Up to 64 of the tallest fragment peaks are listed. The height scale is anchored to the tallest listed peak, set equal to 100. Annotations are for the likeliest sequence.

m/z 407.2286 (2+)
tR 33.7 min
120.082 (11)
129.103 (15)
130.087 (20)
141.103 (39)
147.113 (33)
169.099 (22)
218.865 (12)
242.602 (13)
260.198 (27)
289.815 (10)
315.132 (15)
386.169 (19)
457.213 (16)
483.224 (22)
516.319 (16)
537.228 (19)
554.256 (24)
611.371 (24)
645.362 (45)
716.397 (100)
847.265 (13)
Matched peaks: 716.40 [y7], 645.36 [y6], 141.10 [a2], 147.11 [y1], 260.20 [y2], 554.26 [b6], 169.10 [b2], 483.22 [b5], 130.09 [y1-17], 537.23 [b6-17], 386.17 [AENA internal], 516.32 [y5], 315.13 [AEN internal], 129.10 [y1-18]
First choice: PAENAAIK
Assignment confidence: 0.99
Modified residues: none | Chemical formula: C35H60N10O12 | Monoisotopic mass: 812.4392 Da | Precursor error: +4.2 ppm | Bonds covered: 6 of 7 | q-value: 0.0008 | Measured neutral mass: 812.443 Da

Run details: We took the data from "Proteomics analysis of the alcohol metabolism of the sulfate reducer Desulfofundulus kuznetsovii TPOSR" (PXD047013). Sample: Desulfofundulus sp. TPOSR. Sample conditions: strain: TPOSR (DSM 110707); genome: GCF_011393055.1; material: cells; treatment: lactate (20 mM) as electron donor; time: mid-exponential phase. The enzyme used for digestion was trypsin. Acquired on Orbitrap Exploris 480 with HCD.